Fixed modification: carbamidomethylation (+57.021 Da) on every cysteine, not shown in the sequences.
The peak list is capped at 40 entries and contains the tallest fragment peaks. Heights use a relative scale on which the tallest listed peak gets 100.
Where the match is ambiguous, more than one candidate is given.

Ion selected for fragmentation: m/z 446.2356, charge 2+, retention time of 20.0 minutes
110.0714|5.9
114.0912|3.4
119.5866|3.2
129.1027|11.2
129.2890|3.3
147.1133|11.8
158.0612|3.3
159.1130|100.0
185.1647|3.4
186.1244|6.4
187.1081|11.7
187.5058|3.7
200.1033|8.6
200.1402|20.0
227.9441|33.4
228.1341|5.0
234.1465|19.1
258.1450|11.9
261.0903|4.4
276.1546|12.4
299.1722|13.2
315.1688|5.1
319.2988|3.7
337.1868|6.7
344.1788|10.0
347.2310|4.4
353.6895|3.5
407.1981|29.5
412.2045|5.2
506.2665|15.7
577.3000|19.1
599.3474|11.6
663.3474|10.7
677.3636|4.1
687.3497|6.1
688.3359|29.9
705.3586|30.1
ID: SVQAVMEK - very high
Modified residues: none
Error: +3.9 ppm
Bonds covered: 6 of 7
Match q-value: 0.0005
Residues the ladder does not order: S1-V2
Fragment matches: a2 (159.1130) | y6 (705.3586) | y6-17 (688.3359) | y3 (407.1981) | internal VQ-28 (200.1402) | y5 (577.3000) | y4 (506.2665) | internal VQA (299.1722) | y2 (276.1546) | y2-18 (258.1450) | y1 (147.1133) | b2 (187.1081) | y1-18 (129.1027) | y6-18^2+ (344.1788) | internal QA (200.1033) | y6-18 (687.3497) | b3 (315.1688) | internal VQ (228.1341) | internal ME (261.0903)

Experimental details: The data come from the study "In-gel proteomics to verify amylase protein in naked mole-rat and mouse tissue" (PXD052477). Organisms in this study: Mus musculus and Heterocephalus glaber. Digestion was done with trypsin. Spectra were recorded on Orbitrap Exploris 480 using HCD fragmentation.